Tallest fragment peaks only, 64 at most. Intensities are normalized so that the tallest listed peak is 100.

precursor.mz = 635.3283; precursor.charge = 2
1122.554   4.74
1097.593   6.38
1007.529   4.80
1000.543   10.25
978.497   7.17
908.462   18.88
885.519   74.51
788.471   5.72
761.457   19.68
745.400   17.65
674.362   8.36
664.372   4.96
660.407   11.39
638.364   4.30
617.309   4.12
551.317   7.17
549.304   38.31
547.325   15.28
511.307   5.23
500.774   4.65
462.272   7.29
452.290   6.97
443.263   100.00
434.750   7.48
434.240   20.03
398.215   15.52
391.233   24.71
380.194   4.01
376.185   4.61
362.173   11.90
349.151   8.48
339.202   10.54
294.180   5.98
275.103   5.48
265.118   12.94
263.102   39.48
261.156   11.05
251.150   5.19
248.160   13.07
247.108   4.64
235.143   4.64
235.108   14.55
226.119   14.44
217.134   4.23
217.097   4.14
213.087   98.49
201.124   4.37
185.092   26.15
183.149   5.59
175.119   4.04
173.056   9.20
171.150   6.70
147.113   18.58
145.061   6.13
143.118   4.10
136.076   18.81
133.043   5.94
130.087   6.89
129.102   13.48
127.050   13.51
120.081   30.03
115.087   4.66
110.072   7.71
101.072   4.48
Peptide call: GDPDPQIIWTK
Confidence: 0.99
Other candidates: none
Theoretical neutral mass: 1268.6401 Da; Mass error: +1.5 ppm; Explained intensity: 42%; Bonds covered: 9 of 10; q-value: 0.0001; Protein match: non-specific serine/threonine protein kinase (PSYICH_LOCUS4557, A0A9P0CR31); Protein positions: 8627-8637; Taxon: Psylliodes chrysocephalus; Precursor neutral mass: 1268.642 Da; Order taken from the database: G1-D2
Peak annotations:
147.113  y1
248.160  y2
434.240  y3
547.325  y4
660.407  y5
788.471  y6
885.519  y7
443.263  y7^2
1000.543  y8
500.774  y8^2
1097.593  y9
549.304  y9^2
173.056  b2
129.102  y1-H2O
130.087  y1-NH3
434.750  y7-NH3^2
145.061  a2
339.202  internal PQI
452.290  internal PQII
638.364  internal PQIIW
101.072  immonium Q

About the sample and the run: Species sampled: Psylliodes chrysocephalus. Sample conditions: material: whole body, adult females (pool of 4). Cleaved with trypsin. Mass spectrometer: Q Exactive. Fragmentation method: HCD.